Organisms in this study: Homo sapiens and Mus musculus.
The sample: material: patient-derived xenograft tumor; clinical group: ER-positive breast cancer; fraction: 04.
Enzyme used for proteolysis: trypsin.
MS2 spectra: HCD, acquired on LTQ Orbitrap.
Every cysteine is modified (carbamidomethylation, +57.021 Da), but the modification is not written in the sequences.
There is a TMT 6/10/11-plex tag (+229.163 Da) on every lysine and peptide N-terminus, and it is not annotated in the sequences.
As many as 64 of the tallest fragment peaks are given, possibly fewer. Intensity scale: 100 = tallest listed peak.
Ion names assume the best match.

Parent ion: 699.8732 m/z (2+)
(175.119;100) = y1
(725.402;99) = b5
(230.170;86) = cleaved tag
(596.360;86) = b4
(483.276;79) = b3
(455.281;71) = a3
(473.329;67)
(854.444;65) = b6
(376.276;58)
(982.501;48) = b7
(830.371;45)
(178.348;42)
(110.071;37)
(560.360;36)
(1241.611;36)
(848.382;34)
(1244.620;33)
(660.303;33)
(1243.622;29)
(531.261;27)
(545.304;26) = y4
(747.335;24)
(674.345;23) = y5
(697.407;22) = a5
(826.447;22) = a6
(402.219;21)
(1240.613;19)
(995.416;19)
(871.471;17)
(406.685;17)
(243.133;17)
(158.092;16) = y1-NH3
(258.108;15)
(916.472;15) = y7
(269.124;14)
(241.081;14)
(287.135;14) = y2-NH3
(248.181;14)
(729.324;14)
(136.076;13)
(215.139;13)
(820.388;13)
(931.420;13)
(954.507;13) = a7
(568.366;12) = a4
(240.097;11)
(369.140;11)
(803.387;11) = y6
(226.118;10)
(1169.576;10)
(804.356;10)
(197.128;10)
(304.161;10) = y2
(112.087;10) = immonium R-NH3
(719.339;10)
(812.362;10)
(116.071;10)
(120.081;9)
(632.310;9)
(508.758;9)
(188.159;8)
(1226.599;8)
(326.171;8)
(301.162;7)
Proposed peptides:
1. D(-h2o)GVLEEQIER: about even
Precursor neutral mass: 1397.732 Da